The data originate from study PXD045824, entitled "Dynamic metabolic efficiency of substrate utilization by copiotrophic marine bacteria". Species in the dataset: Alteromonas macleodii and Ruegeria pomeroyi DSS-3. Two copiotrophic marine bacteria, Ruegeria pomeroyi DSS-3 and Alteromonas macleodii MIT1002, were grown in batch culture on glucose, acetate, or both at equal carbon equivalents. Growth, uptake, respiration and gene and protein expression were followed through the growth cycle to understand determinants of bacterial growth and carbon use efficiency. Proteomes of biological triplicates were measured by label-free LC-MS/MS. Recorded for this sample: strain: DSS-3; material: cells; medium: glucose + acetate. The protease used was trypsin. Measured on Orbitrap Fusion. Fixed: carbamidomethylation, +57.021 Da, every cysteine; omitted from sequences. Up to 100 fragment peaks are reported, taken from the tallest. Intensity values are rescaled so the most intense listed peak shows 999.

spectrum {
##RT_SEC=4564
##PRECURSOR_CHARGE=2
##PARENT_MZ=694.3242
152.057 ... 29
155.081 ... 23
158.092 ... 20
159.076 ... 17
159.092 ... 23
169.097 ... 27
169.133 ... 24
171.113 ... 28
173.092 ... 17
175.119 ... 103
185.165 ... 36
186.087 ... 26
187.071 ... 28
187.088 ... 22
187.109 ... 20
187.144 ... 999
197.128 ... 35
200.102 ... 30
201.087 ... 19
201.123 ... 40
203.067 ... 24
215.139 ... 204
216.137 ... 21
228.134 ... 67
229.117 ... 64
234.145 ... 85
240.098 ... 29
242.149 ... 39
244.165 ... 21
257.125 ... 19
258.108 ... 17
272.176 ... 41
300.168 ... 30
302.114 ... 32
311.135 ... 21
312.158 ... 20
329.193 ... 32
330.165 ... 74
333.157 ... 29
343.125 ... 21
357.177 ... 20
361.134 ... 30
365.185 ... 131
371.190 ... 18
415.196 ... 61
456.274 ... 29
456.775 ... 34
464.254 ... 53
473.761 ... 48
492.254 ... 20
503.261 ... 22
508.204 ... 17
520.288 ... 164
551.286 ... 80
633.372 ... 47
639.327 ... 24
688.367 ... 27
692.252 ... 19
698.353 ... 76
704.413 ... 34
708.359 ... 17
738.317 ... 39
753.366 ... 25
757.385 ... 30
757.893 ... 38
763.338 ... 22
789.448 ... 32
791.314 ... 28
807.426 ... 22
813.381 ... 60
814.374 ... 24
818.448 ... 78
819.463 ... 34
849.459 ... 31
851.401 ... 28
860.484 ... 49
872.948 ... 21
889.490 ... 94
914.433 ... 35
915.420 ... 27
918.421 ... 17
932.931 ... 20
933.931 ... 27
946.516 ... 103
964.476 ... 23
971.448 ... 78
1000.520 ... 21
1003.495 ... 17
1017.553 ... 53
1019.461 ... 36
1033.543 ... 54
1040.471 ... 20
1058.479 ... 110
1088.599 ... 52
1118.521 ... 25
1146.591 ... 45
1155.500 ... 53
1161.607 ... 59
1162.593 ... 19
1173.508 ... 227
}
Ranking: {"TLDSGTDFSVMSK": 0.99}
Formula: C58H94N14O23S; Share of listed intensity explained: 50%; Cleavages seen: 10 of 12; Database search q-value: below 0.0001; Species: Ruegeria pomeroyi
Peak labels: 187.144 -> a2, 1173.508 -> y11, 215.139 -> b2, 365.185 -> y3, 1058.479 -> y10, 234.145 -> y2, 551.286 -> y5, 971.448 -> y9, 698.353 -> y6, 330.165 -> b3, 229.117 -> int LD, 813.381 -> y7, 464.254 -> y4, 1155.500 -> y11-H2O, 201.123 -> int LD-CO, 914.433 -> y8, 197.128 -> b2-H2O, 361.134 -> int DSGT, 169.097 -> int SV-H2O, 203.067 -> int DS, 216.137 -> y2-H2O, 187.109 -> int SV, 312.158 -> b3-H2O, 1040.471 -> y10-H2O, 159.076 -> int GT
Looks chimeric with: VQQSPPIFYPGR (2+), giving 175.119 -> y1, 228.134 -> b2, 329.193 -> y3, 492.254 -> y4, 639.327 -> y5, 849.459 -> y7, 946.516 -> y8, 1033.543 -> y9, 1161.607 -> y10